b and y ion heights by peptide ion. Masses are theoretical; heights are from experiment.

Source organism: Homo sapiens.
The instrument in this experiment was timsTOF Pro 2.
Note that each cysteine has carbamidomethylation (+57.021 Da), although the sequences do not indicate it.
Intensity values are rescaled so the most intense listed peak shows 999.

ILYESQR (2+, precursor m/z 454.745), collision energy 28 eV
795.400 ... 447 (y(6))
682.315 ... 999 (y(5))
519.252 ... 168 (y(4))
390.210 ... 70 (y(3))
227.175 ... 94 (b(2))

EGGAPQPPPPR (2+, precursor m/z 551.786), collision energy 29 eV
916.500 ... 999 (y(9))
859.478 ... 464 (y(8))
788.441 ... 452 (y(7))
691.389 ... 559 (y(6))
637.294 ... 309 (b(7))
563.330 ... 939 (y(5))
466.277 ... 523 (y(4))
412.183 ... 868 (b(5))
369.224 ... 701 (y(3))
315.130 ... 583 (b(4))
272.172 ... 725 (y(2))

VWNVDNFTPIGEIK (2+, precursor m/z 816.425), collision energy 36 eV
1372.653 ... 251 (b(12))
1346.695 ... 310 (y(12))
1243.611 ... 129 (b(11))
1232.652 ... 257 (y(11))
1186.589 ... 245 (b(10))
1133.584 ... 590 (y(10))
1018.557 ... 526 (y(9))
976.452 ... 280 (b(8))
904.514 ... 549 (y(8))
875.405 ... 380 (b(7))
757.445 ... 654 (y(7))
728.336 ... 275 (b(6))
656.398 ... 999 (y(6))
614.293 ... 321 (b(5))
559.345 ... 345 (y(5))
499.266 ... 263 (b(4))
446.261 ... 350 (y(4))
400.198 ... 275 (b(3))
389.239 ... 298 (y(3))
286.155 ... 444 (b(2))

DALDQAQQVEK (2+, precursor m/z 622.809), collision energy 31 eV
1098.506 ... 62 (b(10))
1058.548 ... 91 (y(9))
969.464 ... 210 (b(9))
945.464 ... 999 (y(8))
870.395 ... 83 (b(8))
830.437 ... 591 (y(7))
742.337 ... 63 (b(7))
702.378 ... 930 (y(6))
631.341 ... 526 (y(5))
614.278 ... 283 (b(6))
543.241 ... 196 (b(5))
503.282 ... 268 (y(4))
415.182 ... 102 (b(4))
375.224 ... 163 (y(3))
300.155 ... 312 (b(3))
276.155 ... 227 (y(2))

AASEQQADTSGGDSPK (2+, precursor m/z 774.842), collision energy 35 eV
989.417 ... 179 (b(10))
801.337 ... 560 (b(8))
748.347 ... 341 (y(8))
647.299 ... 999 (y(7))
560.267 ... 544 (y(6))
446.225 ... 479 (y(4))

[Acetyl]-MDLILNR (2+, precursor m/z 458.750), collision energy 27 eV
743.441 ... 726 (y(6))
628.414 ... 649 (y(5))
515.330 ... 999 (y(4))
402.246 ... 454 (y(3))
402.169 ... 804 (b(3))
289.162 ... 739 (y(2))

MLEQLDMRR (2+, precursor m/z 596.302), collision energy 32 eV
1017.486 ... 238 (b(8))
947.473 ... 321 (y(7))
818.430 ... 220 (y(6))
730.344 ... 999 (b(6))
690.372 ... 752 (y(5))
615.317 ... 101 (b(5))
577.287 ... 541 (y(4))
502.233 ... 550 (b(4))
462.261 ... 980 (y(3))
374.174 ... 358 (b(3))
245.132 ... 532 (b(2))

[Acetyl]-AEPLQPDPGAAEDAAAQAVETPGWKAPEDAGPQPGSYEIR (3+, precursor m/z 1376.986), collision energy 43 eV
1404.628 ... 386 (b(14))
1363.164 ... 197 (y(26) 2+)
1228.098 ... 363 (y(23) 2+)
1218.564 ... 318 (b(12))
1192.579 ... 424 (y(22) 2+)
1174.585 ... 371 (y(11))
1089.521 ... 189 (b(11))
1078.524 ... 620 (y(20) 2+)
1028.000 ... 674 (y(19) 2+)
821.415 ... 98 (y(7))
793.373 ... 447 (b(7))
758.357 ... 356 (y(14) 2+)
581.293 ... 999 (b(5))
552.278 ... 272 (y(10) 2+)
453.234 ... 424 (b(4))
340.150 ... 379 (b(3))
288.203 ... 469 (y(2))

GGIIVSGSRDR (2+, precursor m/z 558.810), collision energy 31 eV
1002.569 ... 160 (y(9))
942.500 ... 63 (b(10))
889.485 ... 281 (y(8))
776.401 ... 999 (y(7))
671.372 ... 315 (b(8))
590.300 ... 320 (y(5))
341.218 ... 407 (b(4))
290.146 ... 281 (y(2))
228.134 ... 519 (b(3))

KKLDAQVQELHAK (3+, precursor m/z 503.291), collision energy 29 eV
1153.658 ... 34 (b(10))
1138.585 ... 238 (y(10))
1040.573 ... 148 (b(9))
1023.558 ... 80 (y(9))
952.521 ... 124 (y(8))
911.531 ... 141 (b(8))
824.462 ... 251 (y(7))
783.472 ... 382 (b(7))
725.394 ... 999 (y(6))
690.386 ... 295 (y(12) 2+)
684.404 ... 744 (b(6))
681.380 ... 181 (b(12) 2+)
645.862 ... 231 (b(11) 2+)
626.338 ... 282 (y(11) 2+)
597.336 ... 557 (y(5))
569.796 ... 191 (y(10) 2+)
556.345 ... 285 (b(5))
520.790 ... 278 (b(9) 2+)
512.283 ... 412 (y(9) 2+)
485.308 ... 74 (b(4))
476.764 ... 271 (y(8) 2+)
468.293 ... 436 (y(4))
456.269 ... 141 (b(8) 2+)
412.735 ... 309 (y(7) 2+)
392.240 ... 406 (b(7) 2+)
370.281 ... 37 (b(3))
363.201 ... 392 (y(6) 2+)
355.209 ... 265 (y(3))
342.706 ... 154 (b(6) 2+)
278.676 ... 362 (b(5) 2+)
218.150 ... 184 (y(2))